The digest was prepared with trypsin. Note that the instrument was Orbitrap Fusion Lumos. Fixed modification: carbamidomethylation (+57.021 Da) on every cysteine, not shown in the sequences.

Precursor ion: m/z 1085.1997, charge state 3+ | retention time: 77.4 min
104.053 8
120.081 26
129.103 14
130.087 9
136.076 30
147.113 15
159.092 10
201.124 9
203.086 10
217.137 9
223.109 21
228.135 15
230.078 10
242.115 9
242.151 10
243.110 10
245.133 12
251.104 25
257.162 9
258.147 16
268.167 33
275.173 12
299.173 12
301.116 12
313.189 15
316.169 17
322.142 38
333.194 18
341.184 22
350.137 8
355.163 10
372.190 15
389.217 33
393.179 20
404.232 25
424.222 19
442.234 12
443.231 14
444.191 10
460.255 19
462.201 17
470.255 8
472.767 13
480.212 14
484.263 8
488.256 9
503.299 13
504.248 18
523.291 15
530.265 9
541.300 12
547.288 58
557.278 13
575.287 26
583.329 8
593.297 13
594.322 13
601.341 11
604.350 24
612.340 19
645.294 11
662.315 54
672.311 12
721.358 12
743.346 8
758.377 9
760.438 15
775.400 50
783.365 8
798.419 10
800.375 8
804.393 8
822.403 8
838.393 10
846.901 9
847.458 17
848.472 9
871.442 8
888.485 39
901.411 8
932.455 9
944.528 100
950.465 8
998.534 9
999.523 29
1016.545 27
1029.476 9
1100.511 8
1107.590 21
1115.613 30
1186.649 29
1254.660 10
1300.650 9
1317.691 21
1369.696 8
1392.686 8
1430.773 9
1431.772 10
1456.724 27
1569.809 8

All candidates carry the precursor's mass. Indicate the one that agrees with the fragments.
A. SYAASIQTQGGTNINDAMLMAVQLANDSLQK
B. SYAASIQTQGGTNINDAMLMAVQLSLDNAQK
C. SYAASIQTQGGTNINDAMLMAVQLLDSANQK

Option C.

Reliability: very high, 99%
Peak annotations:
* 547.29 = y(5)
* 662.32 = y(6)
* 775.40 = y(7)
* 888.49 = y(8)
* 322.14 = b(3)
* 389.22 = y(3)
* 136.08 = immonium Y
* 1115.61 = y(10)
* 1186.65 = y(11)
* 999.52 = y(9)-NH3
* 1016.55 = y(9)
* 575.29 = b(6)-H2O
* 251.10 = b(2)
* 223.11 = a(2)
* 1317.69 = y(12)
* 393.18 = b(4)
* 460.26 = y(4)
* 316.17 = internal AML
* 462.20 = b(5)-H2O
* 258.15 = y(2)-NH3
* 147.11 = y(1)
* 228.14 = internal NI
* 372.19 = y(3)-NH3
* 129.10 = y(1)-H2O
* 443.23 = y(4)-NH3
* 480.21 = b(5)
* 593.30 = b(6)
* 301.12 = internal NDA
* 245.13 = internal ML
* 275.17 = y(2)
* 299.17 = internal AVQ
* 721.36 = b(7)
* 645.29 = y(6)-NH3
* 1431.77 = y(13) 13C
* 243.11 = internal NQ
* 230.08 = internal ND
* 242.15 = internal IQ
* 203.09 = internal AM
* 217.14 = internal ML-CO
* 257.16 = y(2)-H2O
* 1430.77 = y(13)
* 530.27 = y(5)-NH3
* 932.46 = b(9)-H2O
* 201.12 = internal SI
* 130.09 = y(1)-NH3
* 998.53 = y(9)-H2O
* 758.38 = y(7)-NH3
* 950.47 = b(9)
* 804.39 = b(8)-H2O
* 822.40 = b(8)
* 104.05 = immonium M
* 1392.69 = b(14)